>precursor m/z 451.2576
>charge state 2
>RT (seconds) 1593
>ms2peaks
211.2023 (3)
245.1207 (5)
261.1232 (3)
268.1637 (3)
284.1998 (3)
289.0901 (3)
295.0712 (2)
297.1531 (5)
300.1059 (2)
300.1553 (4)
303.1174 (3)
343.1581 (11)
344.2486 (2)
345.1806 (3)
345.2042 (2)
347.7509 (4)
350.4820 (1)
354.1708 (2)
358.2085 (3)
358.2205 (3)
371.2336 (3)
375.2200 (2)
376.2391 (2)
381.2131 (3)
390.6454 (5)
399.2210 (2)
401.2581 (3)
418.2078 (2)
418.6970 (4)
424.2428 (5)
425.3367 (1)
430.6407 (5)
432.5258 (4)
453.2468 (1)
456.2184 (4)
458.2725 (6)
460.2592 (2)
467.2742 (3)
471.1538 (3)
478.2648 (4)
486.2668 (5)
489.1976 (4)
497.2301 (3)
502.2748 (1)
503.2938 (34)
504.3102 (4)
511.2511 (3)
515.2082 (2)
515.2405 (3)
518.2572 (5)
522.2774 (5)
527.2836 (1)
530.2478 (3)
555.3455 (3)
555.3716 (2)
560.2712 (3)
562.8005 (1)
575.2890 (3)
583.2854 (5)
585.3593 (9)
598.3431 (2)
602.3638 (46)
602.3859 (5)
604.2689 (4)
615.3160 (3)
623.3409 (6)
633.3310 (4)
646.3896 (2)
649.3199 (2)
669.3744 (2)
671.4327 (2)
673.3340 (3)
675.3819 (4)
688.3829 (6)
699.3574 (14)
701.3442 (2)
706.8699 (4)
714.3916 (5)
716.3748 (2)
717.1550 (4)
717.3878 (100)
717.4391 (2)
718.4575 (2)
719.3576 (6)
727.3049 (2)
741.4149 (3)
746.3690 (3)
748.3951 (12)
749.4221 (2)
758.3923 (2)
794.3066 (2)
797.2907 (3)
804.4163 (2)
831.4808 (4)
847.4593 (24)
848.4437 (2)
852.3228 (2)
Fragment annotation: {"503.2938": "y4", "602.3638": "y5", "717.3878": "y6", "300.1553": "b3", "399.2210": "b4", "527.2836": "b5", "245.1207": "y2-17", "358.2085": "y3-17", "486.2668": "y4-17", "381.2131": "b4-18", "623.3409": "b6-17"}
Likeliest peptide: AIDVQISR
Posterior probability: 0.95
Competing matches: none in contention
Elemental formula: C38H68N12O13
Calculated monoisotopic mass: 900.5029 Da
Error: -2.5 ppm
Share of listed intensity explained: 40%
Bond coverage: 4 of 7
Taxon: Caulobacter vibrioides
Precursor neutral mass: 900.501 Da

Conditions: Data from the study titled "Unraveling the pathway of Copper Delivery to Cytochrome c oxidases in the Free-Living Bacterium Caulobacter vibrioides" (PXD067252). Species: Caulobacter vibrioides NA1000. Recorded for this sample: strain: NA1000; material: whole cells. enzyme=trypsin. Data were collected on timsTOF Pro.